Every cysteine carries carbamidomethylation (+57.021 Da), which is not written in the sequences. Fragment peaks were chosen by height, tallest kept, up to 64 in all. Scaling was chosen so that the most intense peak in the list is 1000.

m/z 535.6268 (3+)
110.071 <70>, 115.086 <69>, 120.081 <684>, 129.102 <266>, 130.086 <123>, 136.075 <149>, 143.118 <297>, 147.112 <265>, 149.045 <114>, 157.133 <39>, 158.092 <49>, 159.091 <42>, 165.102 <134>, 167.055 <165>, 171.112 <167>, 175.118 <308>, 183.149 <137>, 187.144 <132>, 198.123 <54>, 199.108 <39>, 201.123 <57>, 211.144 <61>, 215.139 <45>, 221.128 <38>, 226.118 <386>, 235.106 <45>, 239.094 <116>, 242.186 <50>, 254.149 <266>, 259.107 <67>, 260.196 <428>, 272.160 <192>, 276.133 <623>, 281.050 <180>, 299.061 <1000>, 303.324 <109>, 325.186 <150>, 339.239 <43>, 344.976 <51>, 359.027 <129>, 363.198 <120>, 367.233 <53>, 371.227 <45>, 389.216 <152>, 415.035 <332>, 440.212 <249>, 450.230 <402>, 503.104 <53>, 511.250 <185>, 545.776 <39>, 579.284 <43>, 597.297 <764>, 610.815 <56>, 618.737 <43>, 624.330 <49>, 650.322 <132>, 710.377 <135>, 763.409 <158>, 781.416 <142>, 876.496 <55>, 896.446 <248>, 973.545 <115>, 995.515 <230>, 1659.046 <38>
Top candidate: GLTIPQVDAIFSSTR (confidence 99%)
Mods: none | Error: +1.0 ppm | Matched intensity: 52% | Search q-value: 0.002 | Measured neutral mass: 1603.859 Da | Stretches of unproven order: G1-L2, P5-Q6, S13-T14
What each peak is: y1 = 175.118 | y3 = 363.198 | y4 = 450.230 | y5 = 597.297 | y6 = 710.377 | y7 = 781.416 | y8 = 896.446 | y9 = 995.515 | y11²⁺ = 610.815 | b2 = 171.112 | b3 = 272.160 | y1-NH3 = 158.092 | y5-H2O = 579.284 | y7-H2O = 763.409 | y8-NH3²⁺ = 440.212 | b3-H2O = 254.149 | b4-H2O = 367.233 | a2 = 143.118 | int(IP-CO) = 183.149 | int(LT-CO) = 187.144 | int(PQ-CO) = 198.123 | int(IP) = 211.144 | int(LT) = 215.139 | int(PQ) = 226.118 | int(FS) = 235.106 | int(PQV) = 325.186 | int(PQVDA) = 511.250 | int(PQVDAI) = 624.330 | imm. F = 120.081

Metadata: Conditions of this sample: organism: microbial mat metagenome (Epsilon- and Gammaproteobacteria); material: filamentous microbial biofilm; setting: shallow-water marine gas vent, about 3 m depth; extract: total protein, Laemmli buffer and urea, in-gel trypsin digest; method: label-free nanoLC-MS/MS, C18, Q Exactive HF, data-dependent acquisition. The sample was digested using trypsin.